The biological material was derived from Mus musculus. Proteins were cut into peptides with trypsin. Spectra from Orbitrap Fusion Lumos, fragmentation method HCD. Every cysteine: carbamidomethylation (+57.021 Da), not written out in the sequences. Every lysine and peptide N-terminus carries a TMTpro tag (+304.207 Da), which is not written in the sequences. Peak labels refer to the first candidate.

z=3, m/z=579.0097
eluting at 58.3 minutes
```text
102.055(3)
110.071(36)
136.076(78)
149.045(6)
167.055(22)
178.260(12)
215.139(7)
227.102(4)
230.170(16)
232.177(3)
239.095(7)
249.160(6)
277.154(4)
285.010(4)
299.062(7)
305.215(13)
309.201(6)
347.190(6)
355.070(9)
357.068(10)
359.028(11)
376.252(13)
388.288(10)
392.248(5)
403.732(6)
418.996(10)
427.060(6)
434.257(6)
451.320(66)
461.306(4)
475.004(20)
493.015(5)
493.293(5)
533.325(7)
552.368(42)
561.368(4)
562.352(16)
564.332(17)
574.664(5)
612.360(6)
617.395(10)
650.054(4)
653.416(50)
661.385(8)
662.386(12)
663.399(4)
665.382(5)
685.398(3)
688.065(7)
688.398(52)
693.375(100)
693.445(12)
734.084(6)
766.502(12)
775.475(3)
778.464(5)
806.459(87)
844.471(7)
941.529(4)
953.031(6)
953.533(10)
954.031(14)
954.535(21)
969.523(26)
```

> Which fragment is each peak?
y1 +K: 451.320
y2 +T: 552.368
y3 +T: 653.416
y4 +L: 766.502
b1 +S: 392.248
b2 +T: 493.293
b3 +A: 564.332
b4 +E: 693.375
b5 +L: 806.459
b6 +Y: 969.523
a4: 665.382
a5: 778.464
a6: 941.529
internal-LT: 215.139
internal-LY-CO: 249.160
internal-LY: 277.154
Imm-E: 102.055
Imm-Y: 136.076
cleaved tag: 305.215

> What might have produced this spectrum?
STAELYLTTK, secure, 99%

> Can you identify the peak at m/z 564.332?
m/z 564.332 is identified as b3, representing the first 3 residues (STA), charge 1+.

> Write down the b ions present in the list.
b1, b2, b3, b4, b5 and b6.

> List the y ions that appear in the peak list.
y1, y2, y3 and y4.